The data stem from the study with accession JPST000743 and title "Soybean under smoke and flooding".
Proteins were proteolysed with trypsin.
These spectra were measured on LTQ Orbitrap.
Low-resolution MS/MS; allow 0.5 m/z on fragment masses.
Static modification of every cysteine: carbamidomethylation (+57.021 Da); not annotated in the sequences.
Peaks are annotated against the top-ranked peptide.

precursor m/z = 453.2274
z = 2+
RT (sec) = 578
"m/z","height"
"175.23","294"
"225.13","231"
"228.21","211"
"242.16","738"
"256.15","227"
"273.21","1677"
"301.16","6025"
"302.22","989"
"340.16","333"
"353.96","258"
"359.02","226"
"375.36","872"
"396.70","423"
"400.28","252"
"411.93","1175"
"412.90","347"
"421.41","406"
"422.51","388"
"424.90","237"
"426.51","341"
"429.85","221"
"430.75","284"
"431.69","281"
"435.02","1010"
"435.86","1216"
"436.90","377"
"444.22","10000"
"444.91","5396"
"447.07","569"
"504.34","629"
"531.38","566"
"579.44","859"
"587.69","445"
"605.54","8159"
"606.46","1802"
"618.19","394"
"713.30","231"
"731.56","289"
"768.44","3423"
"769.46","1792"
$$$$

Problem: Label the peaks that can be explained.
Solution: 175.23 y_1 +R, 375.36 y_3 +SI, 504.34 y_4 +E, 605.54 y_5 +T, 768.44 y_6 +Y, 301.16 b_2 +HY, 531.38 b_4 +TE, 618.19 b_5 +S, 731.56 b_6 +I, 713.30 b_6-H2O, 273.21 a_2, 444.22 parent-H2O^2+, 606.46 y_5 M+1, 769.46 y_6 M+1

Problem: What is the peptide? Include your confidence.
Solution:
1) HYTESIR (0.99)